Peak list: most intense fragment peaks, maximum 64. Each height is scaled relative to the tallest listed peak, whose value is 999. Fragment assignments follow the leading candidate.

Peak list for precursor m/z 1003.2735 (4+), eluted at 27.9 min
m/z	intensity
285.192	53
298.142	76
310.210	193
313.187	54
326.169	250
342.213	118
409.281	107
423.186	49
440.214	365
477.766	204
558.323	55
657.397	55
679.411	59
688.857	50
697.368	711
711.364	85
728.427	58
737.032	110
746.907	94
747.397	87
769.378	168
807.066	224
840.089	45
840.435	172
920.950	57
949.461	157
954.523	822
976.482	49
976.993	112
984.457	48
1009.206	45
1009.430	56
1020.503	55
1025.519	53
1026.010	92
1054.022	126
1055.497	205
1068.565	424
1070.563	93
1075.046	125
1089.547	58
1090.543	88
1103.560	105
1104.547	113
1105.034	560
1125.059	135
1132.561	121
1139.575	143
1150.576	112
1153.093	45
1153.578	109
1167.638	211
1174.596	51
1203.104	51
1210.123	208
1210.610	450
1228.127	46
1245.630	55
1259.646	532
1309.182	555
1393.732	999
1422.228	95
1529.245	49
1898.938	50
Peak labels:
- y5, 558.323
- y6, 657.397
- y7, 728.427
- y9, 954.523
- y9++, 477.766
- y10, 1068.565
- y11, 1167.638
- y13, 1393.732
- y13++, 697.368
- y14++, 746.907
- b4, 313.187
- b8, 679.411
- b18++, 949.461
- b20++, 1055.497
- b21++, 1105.034
- b21+++, 737.032
- b22++, 1153.578
- b22+++, 769.378
- b23++, 1210.123
- b23+++, 807.066
- b24++, 1259.646
- b24+++, 840.089
- b25++, 1309.182
- b27++, 1422.228
- y8-NH3, 840.435
- y13-NH3++, 688.857
- a4, 285.192
- internal-PIV, 310.210
- internal-VPE, 326.169
- internal-VPLV, 409.281
- internal-PEVN, 440.214
Proposed peptide: IGAAGPIVIDNSSHFRM(ox)DPDVPLVVPEVNPEAVNSLPK (tentative); or IGAAGPIVIDNSSHFRM(ox)DPDVPLVVPEVNPEAVNSIPK (tentative)
Leucine and isoleucine cannot be told apart here.
Neutral mass: 4009.065 Da

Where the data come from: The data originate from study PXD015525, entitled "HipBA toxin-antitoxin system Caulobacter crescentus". The origin of the sample is Caulobacter vibrioides NA1000. The study examines three hipBA toxin-antitoxin modules in Caulobacter crescentus and their role in antibiotic persistence and phosphorylation of aminoacyl-tRNA synthetases. These runs are an initial phosphoproteome of unstressed wild-type NA1000 in exponential growth, analysed as strong cation exchange fractions enriched for phosphopeptides. Recorded for this sample: strain: NA1000; material: cells; genotype: wild type; time: exponential phase; medium: PYE; extract: SCX fraction, IMAC phosphopeptide enrichment. For digestion, trypsin was used. Instrument: Q Exactive; fragmentation: HCD.